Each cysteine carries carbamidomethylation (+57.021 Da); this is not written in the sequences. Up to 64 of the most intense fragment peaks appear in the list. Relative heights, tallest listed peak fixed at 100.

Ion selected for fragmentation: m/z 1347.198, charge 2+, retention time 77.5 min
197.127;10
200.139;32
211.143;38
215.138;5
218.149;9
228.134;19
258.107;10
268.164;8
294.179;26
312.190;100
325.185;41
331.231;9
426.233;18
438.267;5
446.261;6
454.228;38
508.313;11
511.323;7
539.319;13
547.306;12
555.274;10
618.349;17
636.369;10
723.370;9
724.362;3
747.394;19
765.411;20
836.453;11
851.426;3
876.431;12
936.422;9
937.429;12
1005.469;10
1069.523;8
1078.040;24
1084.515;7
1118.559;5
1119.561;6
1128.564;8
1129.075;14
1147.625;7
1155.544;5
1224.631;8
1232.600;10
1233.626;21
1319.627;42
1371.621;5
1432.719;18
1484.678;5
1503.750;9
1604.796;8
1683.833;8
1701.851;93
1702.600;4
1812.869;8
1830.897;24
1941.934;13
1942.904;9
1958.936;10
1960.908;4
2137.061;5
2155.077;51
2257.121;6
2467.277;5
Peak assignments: 197.13 (PV internal), 200.14 (a2), 211.14 (IP internal), 215.14 (LT internal), 218.15 (y2), 228.13 (b2), 258.11 (QE internal), 294.18 (PLT-H2O internal), 312.19 (PLT internal), 325.19 (b3), 331.23 (y3), 426.23 (TPVQ internal), 438.27 (b4), 446.26 (y4), 454.23 (PVQE internal), 508.31 (PLTPV internal), 511.32 (a5), 539.32 (b5), 547.31 (y5), 618.35 (y6), 636.37 (b6), 747.39 (y7), 851.43 (y16^2+), 876.43 (y8), 1005.47 (y9), 1069.52 (y20-NH3^2+), 1078.04 (y20^2+), 1118.56 (y10), 1119.56 (y21-H2O^2+), 1128.56 (y21^2+), 1129.08 (y21^2+ M+1), 1224.63 (y23-H2O^2+), 1232.60 (y11), 1233.63 (y23^2+), 1319.63 (y12), 1432.72 (y13), 1503.75 (y14), 1604.80 (y15), 1683.83 (y16-H2O), 1701.85 (y16), 1812.87 (y17-H2O), 1830.90 (y17), 1941.93 (y18-NH3), 1958.94 (y18), 2137.06 (y20-H2O), 2155.08 (y20)
Peptide matches:
* NIPLTPVQEPTAISNLEEEATDLAK [99%]
Mods: none | Matched intensity: 86% | Cleavages seen: 22 of 24 | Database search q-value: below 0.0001 | Species: Phaeodactylum tricornutum | Order taken from the database: N1-I2, A24-K25

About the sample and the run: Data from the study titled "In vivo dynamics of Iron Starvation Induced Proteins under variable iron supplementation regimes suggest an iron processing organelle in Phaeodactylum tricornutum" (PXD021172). In terms of species, the sample is from Phaeodactylum tricornutum. The sample: material: cells. The protease here was trypsin. Spectrometer: Q Exactive Plus.